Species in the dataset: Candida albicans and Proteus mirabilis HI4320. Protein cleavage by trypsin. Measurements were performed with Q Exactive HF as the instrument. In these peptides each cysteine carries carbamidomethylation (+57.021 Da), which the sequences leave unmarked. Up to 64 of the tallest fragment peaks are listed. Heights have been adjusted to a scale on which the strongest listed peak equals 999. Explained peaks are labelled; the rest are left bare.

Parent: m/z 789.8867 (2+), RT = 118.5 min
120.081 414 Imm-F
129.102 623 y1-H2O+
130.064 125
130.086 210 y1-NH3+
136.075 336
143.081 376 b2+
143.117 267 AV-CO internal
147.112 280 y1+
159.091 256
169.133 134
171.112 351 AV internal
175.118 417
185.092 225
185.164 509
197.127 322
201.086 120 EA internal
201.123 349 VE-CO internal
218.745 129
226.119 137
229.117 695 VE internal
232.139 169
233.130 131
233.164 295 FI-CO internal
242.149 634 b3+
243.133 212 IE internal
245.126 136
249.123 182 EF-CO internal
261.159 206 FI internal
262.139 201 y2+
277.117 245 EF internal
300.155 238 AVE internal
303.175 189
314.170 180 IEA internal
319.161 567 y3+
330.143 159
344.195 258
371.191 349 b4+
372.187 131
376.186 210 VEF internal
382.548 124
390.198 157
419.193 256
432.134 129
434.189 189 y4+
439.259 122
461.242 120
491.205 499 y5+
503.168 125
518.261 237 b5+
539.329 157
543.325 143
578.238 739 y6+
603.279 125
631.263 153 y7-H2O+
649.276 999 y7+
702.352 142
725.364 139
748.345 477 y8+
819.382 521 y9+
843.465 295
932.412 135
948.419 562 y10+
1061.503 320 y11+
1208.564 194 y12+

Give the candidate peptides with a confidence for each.
AAVEFIEAVASGDGDK
Probability correct: 0.99
Alternatives: none found